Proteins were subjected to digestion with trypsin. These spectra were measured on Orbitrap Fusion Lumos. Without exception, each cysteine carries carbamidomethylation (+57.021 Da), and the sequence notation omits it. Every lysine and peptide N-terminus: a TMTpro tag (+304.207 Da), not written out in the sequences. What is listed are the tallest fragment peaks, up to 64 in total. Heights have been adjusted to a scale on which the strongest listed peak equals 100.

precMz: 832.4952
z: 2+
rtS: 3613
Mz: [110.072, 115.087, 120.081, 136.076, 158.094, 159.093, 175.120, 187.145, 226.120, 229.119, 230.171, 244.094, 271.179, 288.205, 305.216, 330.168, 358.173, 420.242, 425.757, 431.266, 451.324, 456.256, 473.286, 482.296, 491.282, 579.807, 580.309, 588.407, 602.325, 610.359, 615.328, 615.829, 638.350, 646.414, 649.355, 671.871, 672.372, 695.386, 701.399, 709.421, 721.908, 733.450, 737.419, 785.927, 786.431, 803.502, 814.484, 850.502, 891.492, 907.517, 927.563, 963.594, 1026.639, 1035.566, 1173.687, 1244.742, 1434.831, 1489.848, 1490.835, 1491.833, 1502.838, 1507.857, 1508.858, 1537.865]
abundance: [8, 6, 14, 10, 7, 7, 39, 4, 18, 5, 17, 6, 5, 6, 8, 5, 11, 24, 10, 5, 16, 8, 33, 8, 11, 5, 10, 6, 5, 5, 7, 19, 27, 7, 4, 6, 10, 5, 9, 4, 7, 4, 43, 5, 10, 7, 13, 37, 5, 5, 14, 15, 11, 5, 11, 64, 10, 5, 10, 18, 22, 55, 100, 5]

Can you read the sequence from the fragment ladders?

From precursor m/z 832.4952 and charge 2+, the neutral mass comes to 1662.976 Da.

y ladder (C-terminus first), start = water + proton (19.018):
y1 175.120: +156.102 = R
y2 288.205: +113.085 = L/I
y4 473.286: +185.081 = a gap consistent with A + N, or G + Q
y5 602.325: +129.039 = E
y6 701.399: +99.074 = V
y7 814.484: +113.085 = L/I
y8 927.563: +113.079 = L/I
y9 1026.639: +99.076 = V
y11 1244.742: +218.103 = a gap consistent with A + F
From the last y ion to the whole peptide (MH+): 419.24 = D with the terminal +304.21

Beginning at a proton (1.007), read the b ions from the N-terminus:
b1 420.242: +419.235 = D with the terminal +304.21
b2 491.282: +71.040 = A
b3 638.350: +147.068 = F
b4 737.419: +99.069 = V
b5 850.502: +113.083 = L/I
b6 963.594: +113.092 = L/I

Putting the steps together: DAFVLLVE(185.081 Da)LR. This is not a full sequence. L stands for leucine or isoleucine, which have the same mass.

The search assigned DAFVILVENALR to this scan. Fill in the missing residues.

NA weighs 185.080, for the gap of 185.081.
Calculated mass 1662.963 Da; observed 1662.976 Da.

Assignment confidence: secure, 99%
Explained peaks:
175.120 y1 +R
288.205 y2 +L
473.286 y4 +NA
602.325 y5 +E
701.399 y6 +V
814.484 y7 +L
927.563 y8 +I
1026.639 y9 +V
1173.687 y10 +F
1244.742 y11 +A
420.242 b1 +D
491.282 b2 +A
638.350 b3 +F
737.419 b4 +V
850.502 b5 +I
963.594 b6 +L
1489.848 b11
158.094 y1-17
271.179 y2-17
456.256 y4-17
610.359 a3
709.421 a4
229.119 int(VE)
244.094 int(EN)
431.266 int(AFVI)
120.081 imm F
305.216 whole tag